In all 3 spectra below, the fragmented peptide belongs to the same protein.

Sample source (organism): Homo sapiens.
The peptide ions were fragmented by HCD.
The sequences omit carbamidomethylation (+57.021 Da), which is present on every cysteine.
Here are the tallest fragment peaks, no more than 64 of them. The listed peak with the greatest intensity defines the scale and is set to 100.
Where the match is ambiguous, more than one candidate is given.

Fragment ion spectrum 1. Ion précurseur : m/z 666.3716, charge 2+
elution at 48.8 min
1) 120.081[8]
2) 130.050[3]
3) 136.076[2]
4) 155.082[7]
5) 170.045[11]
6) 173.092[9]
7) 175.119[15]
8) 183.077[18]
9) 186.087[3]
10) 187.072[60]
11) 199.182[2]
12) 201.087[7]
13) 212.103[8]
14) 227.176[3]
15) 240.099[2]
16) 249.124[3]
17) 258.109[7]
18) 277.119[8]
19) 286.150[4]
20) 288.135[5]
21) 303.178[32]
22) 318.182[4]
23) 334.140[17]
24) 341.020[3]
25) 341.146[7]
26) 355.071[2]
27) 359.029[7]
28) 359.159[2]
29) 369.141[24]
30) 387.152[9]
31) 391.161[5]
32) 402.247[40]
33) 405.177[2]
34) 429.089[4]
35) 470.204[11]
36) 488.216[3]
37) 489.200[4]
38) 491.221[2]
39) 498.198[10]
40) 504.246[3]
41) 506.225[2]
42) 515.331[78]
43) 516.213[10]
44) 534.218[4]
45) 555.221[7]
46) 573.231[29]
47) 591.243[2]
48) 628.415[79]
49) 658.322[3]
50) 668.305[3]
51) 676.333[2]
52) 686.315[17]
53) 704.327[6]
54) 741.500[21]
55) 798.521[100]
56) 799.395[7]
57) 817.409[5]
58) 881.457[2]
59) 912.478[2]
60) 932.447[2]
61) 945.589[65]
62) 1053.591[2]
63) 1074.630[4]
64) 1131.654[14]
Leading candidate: EAGEFGLILVQR (confidence 0.99)
Peak identities: 175.12 -> y1, 303.18 -> y2, 402.25 -> y3, 515.33 -> y4, 628.42 -> y5, 741.50 -> y6, 798.52 -> y7, 945.59 -> y8, 1074.63 -> y9, 1131.65 -> y10, 201.09 -> b2, 258.11 -> b3, 387.15 -> b4, 534.22 -> b5, 591.24 -> b6, 704.33 -> b7, 817.41 -> b8, 286.15 -> y2-NH3, 183.08 -> b2-H2O, 240.10 -> b3-H2O, 369.14 -> b4-H2O, 516.21 -> b5-H2O, 573.23 -> b6-H2O, 686.32 -> b7-H2O, 799.40 -> b8-H2O, 912.48 -> b9-H2O, 173.09 -> a2, 359.16 -> a4, 506.23 -> a5, 676.33 -> a7, 187.07 -> GE internal, 199.18 -> LI-CO internal, 227.18 -> LI internal, 249.12 -> EF-CO internal, 277.12 -> EF internal, 318.18 -> FGL internal, 334.14 -> GEF internal, 391.16 -> GEFG internal, 405.18 -> AGEF internal, 120.08 -> imm. F

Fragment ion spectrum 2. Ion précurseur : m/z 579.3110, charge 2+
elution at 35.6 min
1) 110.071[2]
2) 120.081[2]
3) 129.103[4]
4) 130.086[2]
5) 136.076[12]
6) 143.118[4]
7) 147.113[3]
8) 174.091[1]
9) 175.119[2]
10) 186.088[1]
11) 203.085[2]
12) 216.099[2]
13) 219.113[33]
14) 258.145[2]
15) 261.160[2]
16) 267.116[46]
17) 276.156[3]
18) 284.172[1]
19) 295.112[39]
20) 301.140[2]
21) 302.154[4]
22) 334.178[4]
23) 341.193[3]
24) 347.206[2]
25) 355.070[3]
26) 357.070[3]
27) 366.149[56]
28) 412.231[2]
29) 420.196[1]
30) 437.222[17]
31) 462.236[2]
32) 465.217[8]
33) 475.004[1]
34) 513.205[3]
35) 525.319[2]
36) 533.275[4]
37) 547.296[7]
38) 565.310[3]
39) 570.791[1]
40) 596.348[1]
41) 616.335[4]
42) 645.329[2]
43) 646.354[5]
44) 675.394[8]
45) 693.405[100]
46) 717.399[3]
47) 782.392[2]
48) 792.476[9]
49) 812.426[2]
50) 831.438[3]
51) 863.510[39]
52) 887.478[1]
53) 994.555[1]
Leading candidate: YMAVPALAGHK (confidence 0.99)
Peak identities: 147.11 -> y1, 284.17 -> y2, 341.19 -> y3, 412.23 -> y4, 525.32 -> y5, 596.35 -> y6, 693.41 -> y7, 347.21 -> y7²⁺, 792.48 -> y8, 863.51 -> y9, 994.56 -> y10, 295.11 -> b2, 366.15 -> b3, 465.22 -> b4, 129.10 -> y1-H2O, 130.09 -> y1-NH3, 267.12 -> a2, 437.22 -> a4, 203.09 -> MA internal, 302.15 -> MAV internal, 547.30 -> PALAGH internal, 110.07 -> imm. H, 136.08 -> imm. Y

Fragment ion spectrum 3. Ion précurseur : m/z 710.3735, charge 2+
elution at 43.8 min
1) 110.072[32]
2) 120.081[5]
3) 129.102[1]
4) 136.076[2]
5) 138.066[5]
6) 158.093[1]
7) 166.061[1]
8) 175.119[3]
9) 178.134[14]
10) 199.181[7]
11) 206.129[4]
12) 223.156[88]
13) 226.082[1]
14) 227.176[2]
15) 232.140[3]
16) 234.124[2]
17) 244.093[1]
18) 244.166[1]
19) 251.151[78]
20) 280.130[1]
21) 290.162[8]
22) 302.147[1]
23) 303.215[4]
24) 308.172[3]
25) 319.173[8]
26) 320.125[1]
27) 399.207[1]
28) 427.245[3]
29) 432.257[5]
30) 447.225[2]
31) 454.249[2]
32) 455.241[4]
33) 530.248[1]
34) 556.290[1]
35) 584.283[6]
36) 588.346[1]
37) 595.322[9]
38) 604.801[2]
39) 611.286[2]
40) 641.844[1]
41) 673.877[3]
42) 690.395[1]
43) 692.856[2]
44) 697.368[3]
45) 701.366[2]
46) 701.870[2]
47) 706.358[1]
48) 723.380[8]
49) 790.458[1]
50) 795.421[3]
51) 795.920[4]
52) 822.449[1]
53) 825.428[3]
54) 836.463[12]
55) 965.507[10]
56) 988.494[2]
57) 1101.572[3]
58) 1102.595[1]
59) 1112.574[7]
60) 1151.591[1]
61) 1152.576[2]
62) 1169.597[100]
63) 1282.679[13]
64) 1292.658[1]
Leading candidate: HIGFELQYISGR (confidence 0.99)
Peak identities: 175.12 -> y1, 232.14 -> y2, 319.17 -> y3, 432.26 -> y4, 595.32 -> y5, 723.38 -> y6, 836.46 -> y7, 965.51 -> y8, 1112.57 -> y9, 1169.60 -> y10, 1282.68 -> y11, 641.84 -> y11²⁺, 251.15 -> b2, 308.17 -> b3, 455.24 -> b4, 584.28 -> b5, 697.37 -> b6, 825.43 -> b7, 988.49 -> b8, 1101.57 -> b9, 158.09 -> y1-NH3, 302.15 -> y3-NH3, 706.36 -> y6-NH3, 1151.59 -> y10-H2O, 1152.58 -> y10-NH3, 290.16 -> b3-H2O, 223.16 -> a2, 427.25 -> a4, 556.29 -> a5, 701.37 -> precursor-H2O²⁺, 447.23 -> IGFE internal, 110.07 -> imm. H, 120.08 -> imm. F, 136.08 -> imm. Y, 701.87 -> precursor-H2O²⁺ isotope

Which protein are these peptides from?
Epidermal growth factor-like protein 6 (EGFL6, Q8IUX8).

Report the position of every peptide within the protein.
HIGFELQYISGR (203-214), EAGEFGLILVQR (373-384), YMAVPALAGHK (433-443).

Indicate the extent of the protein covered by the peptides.
That is 35 of 553 residues, so 6%.